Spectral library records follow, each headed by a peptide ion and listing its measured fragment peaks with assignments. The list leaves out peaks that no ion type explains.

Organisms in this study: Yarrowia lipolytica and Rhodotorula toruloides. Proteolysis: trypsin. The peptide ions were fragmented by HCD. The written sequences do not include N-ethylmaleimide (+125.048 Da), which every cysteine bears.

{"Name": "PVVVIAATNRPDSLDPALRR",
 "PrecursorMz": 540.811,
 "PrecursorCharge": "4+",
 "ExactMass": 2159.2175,
 "productMz": [306.701, 655.372, 622.350, 169.133, 589.327, 197.128, 551.632, 296.197, 688.393, 883.486, 826.943, 395.265, 464.272, 171.149, 612.394, 791.428, 175.119, 818.433, 199.144, 185.164, 755.907, 774.919, 933.019, 367.271, 508.351, 874.972, 298.186, 924.499, 527.950, 817.935, 312.226, 213.160],
 "rel": [100, 90, 39, 37, 35, 28, 17, 16, 15, 11, 10, 10, 9, 5, 4, 4, 4, 4, 4, 3, 3, 3, 3, 3, 2, 2, 2, 1, 1, 1, 1, 1],
 "ann": ["y5++", "y18+++", "y17+++", "a2", "y16+++", "b2", "y15+++", "b3", "y19+++", "y16++", "y15++", "b4", "y8++", "int VV-CO", "y5", "y14++", "y1", "y15-NH3++", "int VV", "int VI-CO", "y13++", "b15++", "y17++", "a4", "b5", "y16-NH3++", "y5-NH3++", "y17-NH3++", "y14+++", "y15-H2O++", "int VVI", "int VI"]}
Confidence: 99%